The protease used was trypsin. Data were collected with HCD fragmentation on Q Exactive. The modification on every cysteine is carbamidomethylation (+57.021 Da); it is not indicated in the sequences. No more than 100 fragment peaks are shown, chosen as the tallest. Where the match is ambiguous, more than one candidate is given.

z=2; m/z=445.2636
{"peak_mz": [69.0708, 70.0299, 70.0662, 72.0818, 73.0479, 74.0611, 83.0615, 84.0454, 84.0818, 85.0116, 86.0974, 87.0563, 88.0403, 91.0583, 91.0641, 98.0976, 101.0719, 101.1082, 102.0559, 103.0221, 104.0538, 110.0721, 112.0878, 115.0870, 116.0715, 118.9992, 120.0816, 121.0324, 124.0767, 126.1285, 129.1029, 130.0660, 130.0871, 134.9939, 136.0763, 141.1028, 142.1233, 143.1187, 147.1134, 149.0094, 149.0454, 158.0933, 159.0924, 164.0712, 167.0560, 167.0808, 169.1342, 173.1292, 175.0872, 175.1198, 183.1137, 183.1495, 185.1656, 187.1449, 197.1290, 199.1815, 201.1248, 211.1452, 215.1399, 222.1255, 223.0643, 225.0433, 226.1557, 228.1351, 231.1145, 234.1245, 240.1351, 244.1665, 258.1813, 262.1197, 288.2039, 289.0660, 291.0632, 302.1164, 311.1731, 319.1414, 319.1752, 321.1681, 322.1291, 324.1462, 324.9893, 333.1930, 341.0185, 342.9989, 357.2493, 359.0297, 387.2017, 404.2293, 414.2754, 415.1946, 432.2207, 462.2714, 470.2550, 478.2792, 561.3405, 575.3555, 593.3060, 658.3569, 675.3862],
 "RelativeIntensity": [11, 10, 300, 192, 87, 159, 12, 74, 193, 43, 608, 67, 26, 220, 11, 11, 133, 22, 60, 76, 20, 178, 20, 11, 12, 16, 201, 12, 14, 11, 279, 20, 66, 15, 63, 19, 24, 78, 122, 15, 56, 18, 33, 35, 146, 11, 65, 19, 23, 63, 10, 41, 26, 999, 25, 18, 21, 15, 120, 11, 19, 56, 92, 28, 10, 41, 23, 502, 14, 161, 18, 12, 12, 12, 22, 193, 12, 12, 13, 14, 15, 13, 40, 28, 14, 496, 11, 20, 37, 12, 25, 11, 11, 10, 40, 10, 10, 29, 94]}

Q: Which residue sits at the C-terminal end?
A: K, lysine.

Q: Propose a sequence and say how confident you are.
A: TLNFGLPK 0.99

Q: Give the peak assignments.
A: Imm-P (70.0662), a1 (74.0611), Imm-K-17 (84.0818), Imm-L/I (86.0974), Imm-N (87.0563), Imm-K (101.1082), Imm-F (120.0816), y1-18 (129.1029), y1-17 (130.0871), y1 (147.1134), int. LP-28 (183.1495), a2 (187.1449), b2-18 (197.1290), int. LP (211.1452), b2 (215.1399), y2-18 (226.1557), int. LN (228.1351), int. NF-28 (234.1245), y2 (244.1665), int. NF (262.1197), b3-18 (311.1731), int. NFG (319.1414), y3 (357.2493), y4 (414.2754), y5 (561.3405), y6-17 (658.3569), y6 (675.3862)